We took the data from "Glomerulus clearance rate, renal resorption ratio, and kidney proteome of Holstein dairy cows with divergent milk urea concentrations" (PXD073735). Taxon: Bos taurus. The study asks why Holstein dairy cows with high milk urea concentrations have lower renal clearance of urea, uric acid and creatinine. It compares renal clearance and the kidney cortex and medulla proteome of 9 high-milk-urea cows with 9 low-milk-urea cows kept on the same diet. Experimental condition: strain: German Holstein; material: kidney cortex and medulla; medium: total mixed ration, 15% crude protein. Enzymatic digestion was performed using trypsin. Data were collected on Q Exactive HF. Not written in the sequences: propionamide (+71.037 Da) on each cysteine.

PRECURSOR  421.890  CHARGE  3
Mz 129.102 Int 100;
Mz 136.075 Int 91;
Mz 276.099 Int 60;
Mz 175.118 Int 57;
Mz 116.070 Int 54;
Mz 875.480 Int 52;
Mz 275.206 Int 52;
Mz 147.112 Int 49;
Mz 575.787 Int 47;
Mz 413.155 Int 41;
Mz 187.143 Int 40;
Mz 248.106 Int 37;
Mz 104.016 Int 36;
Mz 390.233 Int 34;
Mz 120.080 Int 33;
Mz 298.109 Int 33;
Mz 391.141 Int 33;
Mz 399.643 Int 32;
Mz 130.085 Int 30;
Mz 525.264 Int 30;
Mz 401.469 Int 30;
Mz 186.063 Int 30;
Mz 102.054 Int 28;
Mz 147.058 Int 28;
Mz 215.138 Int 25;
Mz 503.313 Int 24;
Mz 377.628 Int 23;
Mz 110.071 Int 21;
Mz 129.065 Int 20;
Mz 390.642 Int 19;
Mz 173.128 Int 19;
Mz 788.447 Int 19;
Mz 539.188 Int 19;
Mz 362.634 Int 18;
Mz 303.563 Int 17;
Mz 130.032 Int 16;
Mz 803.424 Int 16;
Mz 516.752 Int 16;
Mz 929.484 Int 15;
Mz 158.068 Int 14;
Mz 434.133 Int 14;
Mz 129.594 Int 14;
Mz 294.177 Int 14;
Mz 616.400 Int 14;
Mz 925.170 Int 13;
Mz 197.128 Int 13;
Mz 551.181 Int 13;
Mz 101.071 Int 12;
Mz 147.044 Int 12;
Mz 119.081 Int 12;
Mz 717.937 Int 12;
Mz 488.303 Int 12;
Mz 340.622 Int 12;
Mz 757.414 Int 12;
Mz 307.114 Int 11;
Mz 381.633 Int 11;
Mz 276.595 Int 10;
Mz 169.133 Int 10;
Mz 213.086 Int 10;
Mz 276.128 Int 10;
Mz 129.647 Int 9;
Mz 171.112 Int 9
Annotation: 147.11 (y1 +K); 275.21 (y2 +K); 390.23 (y3 +D); 503.31 (y4 +L); 616.40 (y5 +L); 788.45 (y7 +GD); 875.48 (y8 +S); 525.26 (y9 2+ +C); 575.79 (y10 2+ +T); 215.14 (b2 +IT); 129.10 (y1-H2O); 130.09 (y1-NH3); 129.59 (y2-NH3 2+); 516.75 (y9-NH3 2+); 197.13 (b2-H2O); 187.14 (a2); 434.13 (internal CSGD)
Top candidate: ITCSGDLLDKK
Posterior probability: 90%
Modifications: only the fixed ones
Calculated mass: 1262.6540 Da
Backbone bonds with an ion: 9 of 10
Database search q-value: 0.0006
Protein: Ig-like domain-containing protein (A6QM09)